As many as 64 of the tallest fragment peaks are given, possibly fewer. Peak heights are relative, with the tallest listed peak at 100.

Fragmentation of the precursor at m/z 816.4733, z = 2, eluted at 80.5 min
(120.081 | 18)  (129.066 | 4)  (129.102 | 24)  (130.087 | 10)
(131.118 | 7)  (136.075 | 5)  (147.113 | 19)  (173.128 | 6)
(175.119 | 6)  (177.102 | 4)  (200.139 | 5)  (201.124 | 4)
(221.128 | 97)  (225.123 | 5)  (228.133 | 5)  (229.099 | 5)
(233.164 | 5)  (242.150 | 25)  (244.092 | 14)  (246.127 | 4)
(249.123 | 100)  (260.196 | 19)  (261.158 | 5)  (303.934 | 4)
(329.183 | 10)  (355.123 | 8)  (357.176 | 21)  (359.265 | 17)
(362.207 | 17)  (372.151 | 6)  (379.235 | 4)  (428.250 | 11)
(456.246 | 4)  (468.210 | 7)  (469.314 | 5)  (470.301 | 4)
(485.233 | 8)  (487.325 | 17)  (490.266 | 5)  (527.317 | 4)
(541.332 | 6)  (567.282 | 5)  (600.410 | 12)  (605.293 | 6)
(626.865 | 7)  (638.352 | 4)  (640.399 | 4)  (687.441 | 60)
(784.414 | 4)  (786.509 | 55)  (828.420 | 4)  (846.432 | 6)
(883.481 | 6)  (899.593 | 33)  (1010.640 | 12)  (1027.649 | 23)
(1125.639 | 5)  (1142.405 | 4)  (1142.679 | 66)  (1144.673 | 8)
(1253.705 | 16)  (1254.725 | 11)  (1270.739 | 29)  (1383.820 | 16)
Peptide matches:
1) TFLQDQLVSLQVLK | 99%
Modifications: none
Formula: C75H126N18O22
Calculated monoisotopic mass: 1630.9294 Da
Error: +1.6 ppm
Share of listed intensity explained: 86%
Bonds covered: 12 of 13
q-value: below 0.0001
Matched peaks: 120.08 immonium F; 129.10 y1-H2O+; 130.09 y1-NH3+; 147.11 y1+; 173.13 internal SL-CO; 200.14 internal QV-CO; 201.12 internal SL; 221.13 a2+; 228.13 internal QV; 233.16 internal FL-CO; 242.15 internal LQ; 244.09 internal QD; 249.12 b2+; 260.20 y2+; 261.16 internal FL; 329.18 internal SLQ; 357.18 internal LQD; 359.27 y3+; 362.21 b3+; 372.15 internal QDQ; 428.25 internal QLVS; 456.25 internal DQLV; 469.31 y4-H2O+; 470.30 y4-NH3+; 485.23 internal LQDQ; 487.33 y4+; 490.27 b4+; 600.41 y5+; 605.29 b5+; 626.87 y11-H2O++; 687.44 y6+; 786.51 y7+; 828.42 b7-H2O+; 846.43 b7+; 899.59 y8+; 1027.65 y9+; 1142.68 y10+; 1253.71 y11-NH3+; 1270.74 y11+; 1383.82 y12+

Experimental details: Source species: Mus musculus. Protein digestion was performed with trypsin. How were the spectra acquired? On Q Exactive HF, using HCD.